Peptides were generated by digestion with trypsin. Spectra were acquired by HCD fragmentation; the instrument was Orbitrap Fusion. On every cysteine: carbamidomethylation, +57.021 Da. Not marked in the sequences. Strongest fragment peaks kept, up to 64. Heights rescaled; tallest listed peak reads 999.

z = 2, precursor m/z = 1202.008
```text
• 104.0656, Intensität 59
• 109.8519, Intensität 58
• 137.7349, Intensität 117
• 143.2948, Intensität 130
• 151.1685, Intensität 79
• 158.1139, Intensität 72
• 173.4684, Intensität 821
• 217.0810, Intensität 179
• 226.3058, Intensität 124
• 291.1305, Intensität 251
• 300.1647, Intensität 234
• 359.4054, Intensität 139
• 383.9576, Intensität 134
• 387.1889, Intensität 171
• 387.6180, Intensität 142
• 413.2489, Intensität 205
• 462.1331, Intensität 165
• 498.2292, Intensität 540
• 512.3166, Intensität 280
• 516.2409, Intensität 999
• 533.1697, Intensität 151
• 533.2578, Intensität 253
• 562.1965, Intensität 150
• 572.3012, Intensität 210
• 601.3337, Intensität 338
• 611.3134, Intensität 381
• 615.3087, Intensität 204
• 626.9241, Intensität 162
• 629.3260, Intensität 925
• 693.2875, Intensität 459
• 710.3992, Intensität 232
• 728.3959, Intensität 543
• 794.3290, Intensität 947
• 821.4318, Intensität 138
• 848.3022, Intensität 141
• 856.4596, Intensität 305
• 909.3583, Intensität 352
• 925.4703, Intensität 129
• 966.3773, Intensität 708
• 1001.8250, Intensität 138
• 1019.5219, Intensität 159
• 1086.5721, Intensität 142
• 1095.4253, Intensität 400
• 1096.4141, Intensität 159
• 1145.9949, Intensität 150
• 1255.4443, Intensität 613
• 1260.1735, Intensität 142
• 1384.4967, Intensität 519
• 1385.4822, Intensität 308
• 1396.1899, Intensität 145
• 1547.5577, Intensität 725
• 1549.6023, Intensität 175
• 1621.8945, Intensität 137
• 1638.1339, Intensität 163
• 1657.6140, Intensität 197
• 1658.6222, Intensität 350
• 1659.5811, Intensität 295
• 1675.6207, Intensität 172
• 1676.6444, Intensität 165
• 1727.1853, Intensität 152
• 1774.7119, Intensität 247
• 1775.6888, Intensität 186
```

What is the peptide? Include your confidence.
TDGK[GG]IVQYECEGDTCQEEK 99%

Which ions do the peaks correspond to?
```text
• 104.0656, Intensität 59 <none>
• 109.8519, Intensität 58 <none>
• 137.7349, Intensität 117 <none>
• 143.2948, Intensität 130 <none>
• 151.1685, Intensität 79 <none>
• 158.1139, Intensität 72 <none>
• 173.4684, Intensität 821 <none>
• 217.0810, Intensität 179 <b2>
• 226.3058, Intensität 124 <none>
• 291.1305, Intensität 251 <none>
• 300.1647, Intensität 234 <GK[GG] internal>
• 359.4054, Intensität 139 <none>
• 383.9576, Intensität 134 <none>
• 387.1889, Intensität 171 <y3-H2O>
• 387.6180, Intensität 142 <none>
• 413.2489, Intensität 205 <GK[GG]I internal>
• 462.1331, Intensität 165 <none>
• 498.2292, Intensität 540 <b4-H2O>
• 512.3166, Intensität 280 <GK[GG]IV internal>
• 516.2409, Intensität 999 <b4>
• 533.1697, Intensität 151 <none>
• 533.2578, Intensität 253 <y4>
• 562.1965, Intensität 150 <none>
• 572.3012, Intensität 210 <none>
• 601.3337, Intensität 338 <a5>
• 611.3134, Intensität 381 <b5-H2O>
• 615.3087, Intensität 204 <none>
• 626.9241, Intensität 162 <none>
• 629.3260, Intensität 925 <b5>
• 693.2875, Intensität 459 <y5>
• 710.3992, Intensität 232 <none>
• 728.3959, Intensität 543 <b6>
• 794.3290, Intensität 947 <y6>
• 821.4318, Intensität 138 <none>
• 848.3022, Intensität 141 <none>
• 856.4596, Intensität 305 <b7>
• 909.3583, Intensität 352 <y7>
• 925.4703, Intensität 129 <none>
• 966.3773, Intensität 708 <y8>
• 1001.8250, Intensität 138 <none>
• 1019.5219, Intensität 159 <b8>
• 1086.5721, Intensität 142 <none>
• 1095.4253, Intensität 400 <y9>
• 1096.4141, Intensität 159 <none>
• 1145.9949, Intensität 150 <none>
• 1255.4443, Intensität 613 <y10>
• 1260.1735, Intensität 142 <none>
• 1384.4967, Intensität 519 <y11>
• 1385.4822, Intensität 308 <none>
• 1396.1899, Intensität 145 <none>
• 1547.5577, Intensität 725 <y12>
• 1549.6023, Intensität 175 <none>
• 1621.8945, Intensität 137 <none>
• 1638.1339, Intensität 163 <none>
• 1657.6140, Intensität 197 <y13-H2O>
• 1658.6222, Intensität 350 <y13-NH3>
• 1659.5811, Intensität 295 <none>
• 1675.6207, Intensität 172 <y13>
• 1676.6444, Intensität 165 <none>
• 1727.1853, Intensität 152 <none>
• 1774.7119, Intensität 247 <y14>
• 1775.6888, Intensität 186 <none>
```

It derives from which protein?
BRCA1-associated protein (Brap, Q99MP8), residues 381 to 399.

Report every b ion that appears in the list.
b2, b4, b5, b6, b7 and b8.

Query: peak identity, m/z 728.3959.
m/z 728.3959 is assigned as b6, that is, the first 6 residues (TDGKIV), charge 1+.

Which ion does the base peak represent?
The peak at m/z 516.2409 belongs to b4, i.e. the first 4 residues (TDGK), charge 1+.